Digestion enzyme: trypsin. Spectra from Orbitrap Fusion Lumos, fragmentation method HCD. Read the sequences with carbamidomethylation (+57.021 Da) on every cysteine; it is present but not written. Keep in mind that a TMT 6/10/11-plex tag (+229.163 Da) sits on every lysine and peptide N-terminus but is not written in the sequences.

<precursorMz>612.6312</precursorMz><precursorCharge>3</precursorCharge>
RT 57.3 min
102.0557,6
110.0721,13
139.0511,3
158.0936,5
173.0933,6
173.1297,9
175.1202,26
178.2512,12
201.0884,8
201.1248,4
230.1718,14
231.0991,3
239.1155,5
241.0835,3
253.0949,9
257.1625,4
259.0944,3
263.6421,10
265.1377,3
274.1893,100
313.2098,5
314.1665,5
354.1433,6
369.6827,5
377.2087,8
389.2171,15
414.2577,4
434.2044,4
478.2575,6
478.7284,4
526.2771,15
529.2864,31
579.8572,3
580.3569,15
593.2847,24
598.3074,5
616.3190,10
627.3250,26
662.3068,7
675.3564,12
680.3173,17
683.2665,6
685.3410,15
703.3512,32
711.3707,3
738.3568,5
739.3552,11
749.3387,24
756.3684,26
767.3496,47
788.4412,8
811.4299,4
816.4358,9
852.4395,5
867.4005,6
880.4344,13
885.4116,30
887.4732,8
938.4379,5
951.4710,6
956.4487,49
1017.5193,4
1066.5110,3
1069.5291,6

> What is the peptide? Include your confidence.
M(+15.99)TN(+0.98)SSIAEETHDVR
P(correct): 0.99

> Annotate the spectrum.
175.1202: y1
274.1893: y2
389.2171: y3
526.2771: y4
263.6421: y4++
627.3250: y5
314.1665: y5++
756.3684: y6
885.4116: y7
956.4487: y8
478.7284: y8++
1069.5291: y9
377.2087: b1
478.2575: b2
593.2847: b3
680.3173: b4
767.3496: b5
880.4344: b6
951.4710: b7
158.0936: y1-NH3
257.1625: y2-NH3
738.3568: y6-H2O
369.6827: y6-H2O++
867.4005: y7-H2O
434.2044: y7-H2O++
938.4379: y8-H2O
414.2577: b2-CH4SO
529.2864: b3-CH4SO
616.3190: b4-CH4SO
662.3068: b4-H2O
703.3512: b5-CH4SO
749.3387: b5-H2O
816.4358: b6-CH4SO
887.4732: b7-CH4SO
739.3552: a5
852.4395: a6
173.0933: int. AE-CO
173.1297: int. SI-CO
201.0884: int. AE
201.1248: int. SI
231.0991: int. ET
239.1155: int. TH
241.0835: int. EE-H2O
253.0949: int. HD
259.0944: int. EE
354.1433: int. THD
102.0557: imm E
110.0721: imm H
230.1718: whole tag

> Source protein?
ATP synthase gamma chain (atpG, B8FZ35), residues 98 to 111.

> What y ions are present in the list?
y1, y2, y3, y4, y5, y6, y7, y8 and y9.